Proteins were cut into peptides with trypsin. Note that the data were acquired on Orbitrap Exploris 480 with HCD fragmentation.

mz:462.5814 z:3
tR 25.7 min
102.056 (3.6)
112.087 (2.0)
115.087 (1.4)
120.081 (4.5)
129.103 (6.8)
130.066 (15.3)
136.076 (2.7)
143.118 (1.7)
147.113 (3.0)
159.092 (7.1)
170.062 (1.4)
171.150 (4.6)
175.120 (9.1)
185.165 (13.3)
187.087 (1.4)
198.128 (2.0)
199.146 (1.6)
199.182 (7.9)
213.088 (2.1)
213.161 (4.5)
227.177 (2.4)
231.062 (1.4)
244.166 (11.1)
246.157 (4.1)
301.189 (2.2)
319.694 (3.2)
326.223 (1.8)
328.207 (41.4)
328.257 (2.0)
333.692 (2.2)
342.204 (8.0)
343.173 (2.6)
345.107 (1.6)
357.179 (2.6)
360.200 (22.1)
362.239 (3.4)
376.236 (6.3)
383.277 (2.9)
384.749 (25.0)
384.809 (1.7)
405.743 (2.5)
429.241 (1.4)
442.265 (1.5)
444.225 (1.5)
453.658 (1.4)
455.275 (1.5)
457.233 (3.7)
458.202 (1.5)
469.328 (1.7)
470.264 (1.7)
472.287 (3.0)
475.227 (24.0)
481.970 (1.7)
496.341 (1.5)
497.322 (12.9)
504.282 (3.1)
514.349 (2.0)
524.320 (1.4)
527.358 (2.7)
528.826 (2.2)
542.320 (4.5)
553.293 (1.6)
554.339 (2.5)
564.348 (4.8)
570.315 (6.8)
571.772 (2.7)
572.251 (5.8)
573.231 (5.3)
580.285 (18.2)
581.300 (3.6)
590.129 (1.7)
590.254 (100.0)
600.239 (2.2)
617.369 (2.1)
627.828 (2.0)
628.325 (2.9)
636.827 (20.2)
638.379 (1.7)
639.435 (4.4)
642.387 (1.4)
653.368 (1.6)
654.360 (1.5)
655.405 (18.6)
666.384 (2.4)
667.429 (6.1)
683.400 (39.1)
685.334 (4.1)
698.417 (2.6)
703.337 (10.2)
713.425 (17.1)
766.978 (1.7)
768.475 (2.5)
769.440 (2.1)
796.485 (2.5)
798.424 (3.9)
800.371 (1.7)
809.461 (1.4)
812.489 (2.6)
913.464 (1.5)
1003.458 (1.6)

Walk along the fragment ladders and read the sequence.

A neutral mass of 1384.722 Da follows from the precursor at m/z 462.5814 with charge 3+.

Here is the y series, read from the C-terminus and starting from water plus a proton (19.018):
y1 175.120: +156.102 = R
y2 246.157: +71.037 = A
y3 360.200: +114.043 = N
y4 475.227: +115.027 = D
y5 590.254: +115.027 = D
y6 703.337: +113.083 = L/I
y8 1003.458: +300.121 = a gap that fits H + Y, or N + W (order open)
Subtracting the last y ion from MH+: 382.27 = an unassigned stretch

b series, read from the N-terminus, starting from a proton (1.007):
b2 227.177: +226.170 = a mass that would fit L/I + L/I
b3 383.277: +156.100 = R
b4 497.322: +114.045 = N
b5 683.400: +186.078 = W
b6 796.485: +113.085 = L/I

Together the steps give {226.170}RNWLDDNAR, with each open stretch written as its mass. L stands for leucine or isoleucine, which have the same mass.

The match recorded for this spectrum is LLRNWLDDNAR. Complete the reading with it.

226.170 Da is LL, whose residues add up to 226.168.
Total: 1384.721 Da calculated, 1384.722 Da from the precursor.

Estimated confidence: secure
Explained peaks: y5+ = 590.254, b5+ = 683.400, y4+ = 475.227, y3+ = 360.200, y10++ = 636.827, a5+ = 655.405, y9++ = 580.285, b4+ = 497.322, y6+ = 703.337, y1+ = 175.120, b5++ = 342.204, a2+ = 199.182, imm W = 159.092, int LRNW = 570.315, y5-NH3+ = 573.231, y2+ = 246.157, y6-H2O+ = 685.334, int RNW = 457.233, y10-H2O++ isotope = 628.325, b3+ = 383.277, y9-NH3++ = 571.772, y3-NH3+ = 343.173, b6+ = 796.485, b2+ = 227.177, b5-NH3++ = 333.692, y10-H2O++ = 627.828, imm R-NH3 = 112.087, a4+ = 469.328, int DDN = 345.107, y8+ = 1003.458, y4-NH3+ = 458.202, int DD = 231.062
Probable second peptide in the scan: LVADLGIPK [z=2] - y1+ = 147.113, b2+ = 213.161, y2+ = 244.166, y5+ = 527.358, y6+ = 642.387, y7+ = 713.425, y8+ = 812.489